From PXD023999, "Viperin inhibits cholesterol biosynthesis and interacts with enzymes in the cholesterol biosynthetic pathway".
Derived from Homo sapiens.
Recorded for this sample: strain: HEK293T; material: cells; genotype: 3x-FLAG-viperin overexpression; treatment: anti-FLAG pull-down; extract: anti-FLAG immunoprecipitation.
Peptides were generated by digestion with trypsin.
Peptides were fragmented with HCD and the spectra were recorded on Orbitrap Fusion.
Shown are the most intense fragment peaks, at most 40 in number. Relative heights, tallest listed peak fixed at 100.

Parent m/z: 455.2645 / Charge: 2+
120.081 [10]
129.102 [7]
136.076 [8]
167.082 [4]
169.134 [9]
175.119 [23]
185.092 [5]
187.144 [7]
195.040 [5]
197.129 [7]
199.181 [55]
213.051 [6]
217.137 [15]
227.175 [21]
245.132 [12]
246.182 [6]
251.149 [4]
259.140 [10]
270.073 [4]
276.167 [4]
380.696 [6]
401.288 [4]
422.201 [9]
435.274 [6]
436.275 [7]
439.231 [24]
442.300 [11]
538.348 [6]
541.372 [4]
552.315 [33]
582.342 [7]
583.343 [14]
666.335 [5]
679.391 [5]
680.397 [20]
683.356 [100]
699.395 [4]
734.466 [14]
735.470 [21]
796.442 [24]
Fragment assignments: y1 175.119; y2 276.167; y3 439.231; y4 552.315; y5 683.356; y6 796.442; b2 227.175; y2-NH3 259.140; y3-NH3 422.201; y5-NH3 666.335; a2 199.181; internal LM-CO 217.137; internal LM 245.132; imm(Y) 136.076
Top hit: LLMLYTR (prob. 99%)
Mods: none | Theoretical neutral mass: 908.5154 Da | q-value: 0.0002 | Measured neutral mass: 908.514 Da